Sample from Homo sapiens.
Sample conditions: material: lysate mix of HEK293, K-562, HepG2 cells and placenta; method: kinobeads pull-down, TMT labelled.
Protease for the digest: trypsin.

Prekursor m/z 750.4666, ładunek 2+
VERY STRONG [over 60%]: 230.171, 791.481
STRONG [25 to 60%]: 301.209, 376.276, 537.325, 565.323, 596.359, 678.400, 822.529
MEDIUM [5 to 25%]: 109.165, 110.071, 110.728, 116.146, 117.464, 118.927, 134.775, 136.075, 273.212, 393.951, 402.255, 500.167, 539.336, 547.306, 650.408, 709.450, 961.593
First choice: (tmt)-ATYLLLGYK(tmt)
Posterior probability: 99%
Modified residues: a TMT 6/10/11-plex tag on the N-terminus and a TMT 6/10/11-plex tag on K9
Molecular formula: C67[13C]8H120N12[15N]2O17
Monoisotopic mass: 1498.9165 Da
Matched intensity: 89%
Backbone bonds with an ion: 8 of 8
Taxon: Homo sapiens
Observed mass: 1498.919 Da
Specificity: one end was not made by the enzyme
Peaks accounted for: 230.171 (whole tag), 791.481 (b5+), 678.400 (b4+), 565.323 (b3+), 596.359 (y3+), 376.276 (y1+), 301.209 (b1+), 822.529 (y5+), 537.325 (a3+), 709.450 (y4+), 402.255 (b2+), 539.336 (y2+), 273.212 (a1+), 547.306 (b3-H2O+), 961.593 (b7+), 650.408 (a4+), 136.075 (imm Y)